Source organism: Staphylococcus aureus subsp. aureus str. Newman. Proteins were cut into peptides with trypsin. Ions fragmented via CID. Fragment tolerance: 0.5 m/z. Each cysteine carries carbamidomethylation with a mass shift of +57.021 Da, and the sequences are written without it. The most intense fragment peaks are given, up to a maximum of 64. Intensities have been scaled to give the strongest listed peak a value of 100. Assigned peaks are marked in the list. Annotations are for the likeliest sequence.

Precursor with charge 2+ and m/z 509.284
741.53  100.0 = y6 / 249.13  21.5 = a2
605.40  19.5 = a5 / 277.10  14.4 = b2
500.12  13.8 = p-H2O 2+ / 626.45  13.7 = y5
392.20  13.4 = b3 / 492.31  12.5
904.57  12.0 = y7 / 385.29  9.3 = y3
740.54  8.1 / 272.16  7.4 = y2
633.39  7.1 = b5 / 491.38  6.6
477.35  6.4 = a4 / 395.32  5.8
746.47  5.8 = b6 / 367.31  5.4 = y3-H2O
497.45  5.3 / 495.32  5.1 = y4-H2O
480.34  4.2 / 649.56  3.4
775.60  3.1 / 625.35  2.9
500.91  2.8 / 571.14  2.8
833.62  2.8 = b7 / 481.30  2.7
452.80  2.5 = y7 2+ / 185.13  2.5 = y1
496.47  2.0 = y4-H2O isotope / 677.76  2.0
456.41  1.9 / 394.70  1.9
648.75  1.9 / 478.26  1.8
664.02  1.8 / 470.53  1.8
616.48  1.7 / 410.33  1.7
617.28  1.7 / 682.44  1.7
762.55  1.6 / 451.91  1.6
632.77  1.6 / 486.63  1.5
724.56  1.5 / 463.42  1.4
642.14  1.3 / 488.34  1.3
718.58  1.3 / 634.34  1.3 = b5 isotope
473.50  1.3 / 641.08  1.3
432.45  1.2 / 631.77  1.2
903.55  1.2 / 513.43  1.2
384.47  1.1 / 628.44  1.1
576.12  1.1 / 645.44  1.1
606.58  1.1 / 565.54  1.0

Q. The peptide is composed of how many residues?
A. It contains 8 residues.

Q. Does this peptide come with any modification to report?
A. Affirmative: a heavy SILAC label on R8.

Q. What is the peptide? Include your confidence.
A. IYDLQLSR(+10) - 99%

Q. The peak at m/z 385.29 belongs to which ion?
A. The peak at m/z 385.29 is assigned to y3, which represents the last 3 residues (LSR), charge 1+.

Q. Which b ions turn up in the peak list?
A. b2, b3, b5, b6 and b7.

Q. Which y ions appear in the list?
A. y1, y2, y3, y5, y6 and y7.

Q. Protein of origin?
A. TelA-like protein SAV1406 (SAV1406, P60107), residues 224 to 231.